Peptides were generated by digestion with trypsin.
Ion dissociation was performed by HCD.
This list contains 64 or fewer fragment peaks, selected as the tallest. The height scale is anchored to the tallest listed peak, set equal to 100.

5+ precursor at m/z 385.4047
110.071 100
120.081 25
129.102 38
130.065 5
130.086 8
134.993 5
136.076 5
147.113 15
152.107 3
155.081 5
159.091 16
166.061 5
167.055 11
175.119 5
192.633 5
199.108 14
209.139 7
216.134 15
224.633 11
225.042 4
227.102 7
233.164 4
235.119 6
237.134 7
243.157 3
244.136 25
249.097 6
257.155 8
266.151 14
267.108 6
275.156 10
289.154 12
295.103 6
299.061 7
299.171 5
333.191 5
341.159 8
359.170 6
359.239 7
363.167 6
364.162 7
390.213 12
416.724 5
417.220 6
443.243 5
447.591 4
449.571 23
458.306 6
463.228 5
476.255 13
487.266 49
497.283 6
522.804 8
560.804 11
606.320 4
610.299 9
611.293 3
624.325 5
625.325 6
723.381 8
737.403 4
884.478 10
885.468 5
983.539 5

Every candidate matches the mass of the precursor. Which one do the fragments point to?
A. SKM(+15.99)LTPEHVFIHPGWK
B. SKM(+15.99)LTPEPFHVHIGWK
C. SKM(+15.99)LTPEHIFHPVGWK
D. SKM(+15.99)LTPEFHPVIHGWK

Pick A, SKM(+15.99)LTPEHVFIHPGWK.

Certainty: 99%
Annotated peaks: 110.071 [imm H], 120.081 [imm F], 129.102 [y1-18], 130.086 [y1-17], 147.113 [y1], 155.081 [int(PG)], 159.091 [imm W], 199.108 [b2-17], 209.139 [int(HV-28)], 216.134 [b2], 227.102 [int(PE)], 235.119 [int(HP)], 237.134 [int(HV)], 244.136 [y4(2+)], 249.097 [int(EH-18)], 267.108 [int(EH)], 289.154 [b5(2+)], 299.171 [b3-64], 333.191 [y2], 341.159 [int(PGW)], 363.167 [b3], 364.162 [int(PEH)], 390.213 [y3], 417.220 [y10(3+)], 449.571 [y11(3+)], 463.228 [int(PEHV)], 476.255 [b4], 487.266 [y4], 497.283 [int(HVFI)], 560.804 [y9(2+)], 610.299 [int(PEHVF)], 624.325 [y5], 625.325 [y10(2+)], 723.381 [int(PEHVFI)], 737.403 [y6], 884.478 [y7], 983.539 [y8]